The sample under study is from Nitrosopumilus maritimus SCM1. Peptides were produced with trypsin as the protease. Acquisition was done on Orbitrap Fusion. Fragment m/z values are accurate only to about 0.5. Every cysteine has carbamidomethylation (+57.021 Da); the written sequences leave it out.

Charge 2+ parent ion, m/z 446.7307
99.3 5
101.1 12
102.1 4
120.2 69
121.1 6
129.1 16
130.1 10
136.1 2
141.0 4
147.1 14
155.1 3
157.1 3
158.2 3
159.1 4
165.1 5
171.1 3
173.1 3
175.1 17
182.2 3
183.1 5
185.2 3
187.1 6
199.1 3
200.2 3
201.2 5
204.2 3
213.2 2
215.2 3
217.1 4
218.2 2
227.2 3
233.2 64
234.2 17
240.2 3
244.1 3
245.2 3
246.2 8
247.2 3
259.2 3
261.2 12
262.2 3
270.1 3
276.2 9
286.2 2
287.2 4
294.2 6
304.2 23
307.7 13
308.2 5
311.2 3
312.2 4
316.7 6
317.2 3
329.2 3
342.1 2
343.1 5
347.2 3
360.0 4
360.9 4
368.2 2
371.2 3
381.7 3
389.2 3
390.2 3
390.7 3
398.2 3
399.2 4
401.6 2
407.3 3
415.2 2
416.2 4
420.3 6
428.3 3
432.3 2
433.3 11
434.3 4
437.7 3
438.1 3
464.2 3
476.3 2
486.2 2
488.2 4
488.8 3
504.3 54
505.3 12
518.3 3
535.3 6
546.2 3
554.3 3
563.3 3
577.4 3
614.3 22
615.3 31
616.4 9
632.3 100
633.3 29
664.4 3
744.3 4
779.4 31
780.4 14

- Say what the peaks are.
  y1 +R	175.1
y2 +E	304.2
y3 +E	433.3
y4 +A	504.3
y5 +Q	632.3
y6 +F	779.4
b2 +LF	261.2
b3 +Q	389.2
y1-18	157.1
y2-18	286.2
y2-17	287.2
y3-18	415.2
y3-17	416.2
y4-18	486.2
y5-18	614.3
y5-17	615.3
y5-18^2+	307.7
a2	233.2
imm(F)	120.2
y3 iso1	434.3
y4 iso1	505.3
y5-17 iso1	616.4
y5 iso1	633.3
y6 iso1	780.4

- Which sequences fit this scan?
  LFQAEER, probability 0.99

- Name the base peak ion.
  m/z: 632.3 | Ion: y5 | Description: the last 5 residues (QAEER), charge 1+

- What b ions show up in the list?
  b2 and b3.

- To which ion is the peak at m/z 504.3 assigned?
  m/z 504.3 is due to y4, that is, the last 4 residues (AEER), charge 1+.